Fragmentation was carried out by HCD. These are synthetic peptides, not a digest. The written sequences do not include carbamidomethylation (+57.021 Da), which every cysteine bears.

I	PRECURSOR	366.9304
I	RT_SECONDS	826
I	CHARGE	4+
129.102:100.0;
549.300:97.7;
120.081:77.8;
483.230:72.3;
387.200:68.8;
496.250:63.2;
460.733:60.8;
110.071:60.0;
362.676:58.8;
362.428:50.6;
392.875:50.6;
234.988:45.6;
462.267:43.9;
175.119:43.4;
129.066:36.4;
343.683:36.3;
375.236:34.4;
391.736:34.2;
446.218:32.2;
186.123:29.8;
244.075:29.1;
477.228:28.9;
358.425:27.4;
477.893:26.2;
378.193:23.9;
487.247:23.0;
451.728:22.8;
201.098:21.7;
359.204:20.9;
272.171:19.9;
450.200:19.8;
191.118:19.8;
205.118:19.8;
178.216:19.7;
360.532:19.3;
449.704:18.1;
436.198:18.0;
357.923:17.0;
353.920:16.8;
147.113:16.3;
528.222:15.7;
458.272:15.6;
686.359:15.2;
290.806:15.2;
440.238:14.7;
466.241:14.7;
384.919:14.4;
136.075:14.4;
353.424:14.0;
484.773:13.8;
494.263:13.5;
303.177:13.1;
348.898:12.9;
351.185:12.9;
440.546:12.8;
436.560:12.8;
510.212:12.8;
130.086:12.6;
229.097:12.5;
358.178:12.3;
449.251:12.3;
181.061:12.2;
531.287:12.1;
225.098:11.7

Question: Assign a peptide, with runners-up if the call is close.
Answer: QCGKAFSHSSSLR
Certainty: confident, 99%
Competing matches: none

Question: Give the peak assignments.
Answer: 110.071 -> immonium H; 120.081 -> immonium F; 175.119 -> y1; 186.123 -> int. GK; 225.098 -> int. SH; 229.097 -> b4-NH3(2+); 343.683 -> y6(2+); 362.428 -> p-H2O(4+); 362.676 -> p-NH3(4+); 375.236 -> y3; 378.193 -> y7-H2O(2+); 387.200 -> y7(2+); 392.875 -> y11(3+); 446.218 -> y12(3+); 449.704 -> b8-H2O(2+); 450.200 -> b8-NH3(2+); 451.728 -> y8-H2O(2+); 460.733 -> y8(2+); 462.267 -> y4; 487.247 -> y9-H2O(2+); 496.250 -> y9(2+); 528.222 -> b5-NH3; 531.287 -> y5-H2O; 549.300 -> y5; 686.359 -> y6